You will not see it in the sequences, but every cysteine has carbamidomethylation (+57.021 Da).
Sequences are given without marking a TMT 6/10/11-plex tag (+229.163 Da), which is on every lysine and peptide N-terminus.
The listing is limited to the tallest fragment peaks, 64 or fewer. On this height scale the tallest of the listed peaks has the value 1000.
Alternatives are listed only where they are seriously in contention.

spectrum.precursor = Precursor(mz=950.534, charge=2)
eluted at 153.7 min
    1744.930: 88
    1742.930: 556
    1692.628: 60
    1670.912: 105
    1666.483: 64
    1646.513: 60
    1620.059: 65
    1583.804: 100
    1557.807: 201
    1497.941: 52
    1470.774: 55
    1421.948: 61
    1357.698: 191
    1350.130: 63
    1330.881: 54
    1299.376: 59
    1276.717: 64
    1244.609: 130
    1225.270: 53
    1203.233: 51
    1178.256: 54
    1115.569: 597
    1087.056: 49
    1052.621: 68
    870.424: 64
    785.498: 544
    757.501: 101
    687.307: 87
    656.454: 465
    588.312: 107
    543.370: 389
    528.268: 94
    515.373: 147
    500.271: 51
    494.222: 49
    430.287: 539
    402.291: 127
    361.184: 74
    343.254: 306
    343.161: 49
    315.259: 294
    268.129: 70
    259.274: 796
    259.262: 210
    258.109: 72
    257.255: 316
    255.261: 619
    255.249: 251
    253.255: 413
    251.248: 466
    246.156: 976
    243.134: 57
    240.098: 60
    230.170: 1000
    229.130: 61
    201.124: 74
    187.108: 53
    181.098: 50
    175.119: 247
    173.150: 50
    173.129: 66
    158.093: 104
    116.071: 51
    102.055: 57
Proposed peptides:
#1 LSLLEPTSLEQVDAR [near certain, 99%]
Molecular formula: C80[13C]4H143N20[15N]O28; Calculated mass: 1899.0516 Da; Matched intensity: 58%; Backbone bonds with an ion: 9 of 14; Organism: Mytilus galloprovincialis
Peak labels:
  102.055 imm E
  158.093 y1-NH3+
  173.129 int. SL-CO
  175.119 y1+
  201.124 int. SL
  229.130 y2-NH3+
  230.170 intact tag
  240.098 int. EQ-H2O
  243.134 int. LE
  246.156 y2+
  258.109 int. EQ
  315.259 a1+
  343.161 int. QVD
  343.254 b1+
  361.184 y3+
  402.291 a2+
  430.287 b2+
  515.373 a3+
  528.268 int. PTSLE
  543.370 b3+
  588.312 y5+
  656.454 b4+
  757.501 a5+
  785.498 b5+
  1052.621 b8-H2O+
  1115.569 y10+
  1244.609 y11+
  1357.698 y12+
  1470.774 y13+
  1557.807 y14+

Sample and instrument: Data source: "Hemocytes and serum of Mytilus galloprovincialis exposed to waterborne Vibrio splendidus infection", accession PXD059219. Species of origin: Mytilus galloprovincialis. Conditions of this sample: run type: fraction series; material: hemocytes; tmt mix: 5 control and 5 Vibrio splendidus infected pools; fraction: high pH fraction 5. The proteins underwent trypsin digestion. Acquisition instrument: LTQ Orbitrap Elite.